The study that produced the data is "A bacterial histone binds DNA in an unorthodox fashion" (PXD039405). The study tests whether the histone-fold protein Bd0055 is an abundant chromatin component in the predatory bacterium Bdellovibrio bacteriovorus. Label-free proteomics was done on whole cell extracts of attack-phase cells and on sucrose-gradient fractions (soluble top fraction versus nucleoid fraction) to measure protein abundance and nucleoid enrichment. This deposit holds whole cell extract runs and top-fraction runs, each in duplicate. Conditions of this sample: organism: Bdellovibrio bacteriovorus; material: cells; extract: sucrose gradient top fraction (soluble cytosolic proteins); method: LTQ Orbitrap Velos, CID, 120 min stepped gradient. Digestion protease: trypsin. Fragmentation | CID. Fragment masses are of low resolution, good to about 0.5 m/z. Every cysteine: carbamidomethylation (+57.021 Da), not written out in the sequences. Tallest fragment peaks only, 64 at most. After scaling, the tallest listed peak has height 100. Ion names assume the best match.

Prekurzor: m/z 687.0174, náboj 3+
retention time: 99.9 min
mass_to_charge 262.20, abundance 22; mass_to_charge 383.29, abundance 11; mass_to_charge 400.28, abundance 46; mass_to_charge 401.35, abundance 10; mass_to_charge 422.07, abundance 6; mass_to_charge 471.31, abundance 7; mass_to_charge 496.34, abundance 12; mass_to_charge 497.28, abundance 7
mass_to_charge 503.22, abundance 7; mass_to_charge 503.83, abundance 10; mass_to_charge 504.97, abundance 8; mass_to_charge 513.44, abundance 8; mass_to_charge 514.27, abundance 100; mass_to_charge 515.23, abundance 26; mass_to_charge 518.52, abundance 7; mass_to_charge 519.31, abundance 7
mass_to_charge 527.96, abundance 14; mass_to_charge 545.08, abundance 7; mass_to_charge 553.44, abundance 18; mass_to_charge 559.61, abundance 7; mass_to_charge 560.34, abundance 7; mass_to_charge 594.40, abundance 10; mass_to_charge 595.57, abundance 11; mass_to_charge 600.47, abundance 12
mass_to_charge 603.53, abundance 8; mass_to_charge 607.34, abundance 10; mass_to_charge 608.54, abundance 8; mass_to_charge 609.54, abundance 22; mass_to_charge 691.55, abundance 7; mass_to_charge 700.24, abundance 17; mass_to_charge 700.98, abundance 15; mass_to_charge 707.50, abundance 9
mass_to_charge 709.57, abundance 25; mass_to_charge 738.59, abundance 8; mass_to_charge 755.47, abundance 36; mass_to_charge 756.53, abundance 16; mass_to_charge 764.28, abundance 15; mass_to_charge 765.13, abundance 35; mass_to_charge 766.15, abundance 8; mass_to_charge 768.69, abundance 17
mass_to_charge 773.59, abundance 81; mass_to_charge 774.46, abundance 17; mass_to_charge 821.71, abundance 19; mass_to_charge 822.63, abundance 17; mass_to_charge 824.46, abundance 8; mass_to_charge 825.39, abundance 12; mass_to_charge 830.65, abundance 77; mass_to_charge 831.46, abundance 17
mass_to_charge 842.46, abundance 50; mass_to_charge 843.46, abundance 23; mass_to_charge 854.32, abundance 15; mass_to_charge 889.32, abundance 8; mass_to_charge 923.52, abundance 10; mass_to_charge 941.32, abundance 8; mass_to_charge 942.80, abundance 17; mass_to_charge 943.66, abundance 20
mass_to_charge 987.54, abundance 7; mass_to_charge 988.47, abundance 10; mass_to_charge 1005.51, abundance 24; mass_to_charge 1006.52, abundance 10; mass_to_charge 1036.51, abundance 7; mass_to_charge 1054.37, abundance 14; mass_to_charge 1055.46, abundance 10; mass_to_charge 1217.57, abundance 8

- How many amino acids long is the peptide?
  Peptide length = 18 residues.

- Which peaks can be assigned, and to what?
  y3+	400.28
y4+	514.27
y6+	755.47
y7+	842.46
y8+	1005.51
y8++	503.22
y10++	603.53
b7+	707.50
b8+	854.32
b9+	941.32
b9++	471.31
b10++	527.96
b11+	1217.57
b11++	609.54
b13++	709.57
b14++	773.59
b15++	830.65
y4-H2O+	496.34
y7-H2O+	824.46
y7-NH3+	825.39
y8-H2O+	987.54
y8-NH3+	988.47
y10-H2O++	594.40
b10-H2O+	1036.51
b11-H2O++	600.47
y3+ iso1	401.35
y4+ iso1	515.23
y6+ iso1	756.53
y7+ iso1	843.46
y8+ iso1	1006.52

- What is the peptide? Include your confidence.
  1. AVHNGVEFSLYSIQNPQR | 99%

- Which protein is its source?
  Putative lactoylglutathione lyase (Bd2520, Q6MK89, Bdellovibrio bacteriovorus), residues 43 to 60.

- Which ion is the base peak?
  m/z: 514.27 | Ion: y4+ | Description: the last 4 residues (NPQR), charge 1+

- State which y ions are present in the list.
  y3, y4, y6, y7, y8 and y10.

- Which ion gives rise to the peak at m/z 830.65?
  The annotation at m/z 830.65 is b15++, which stands for the first 15 residues (AVHNGVEFSLYSIQN), charge 2+.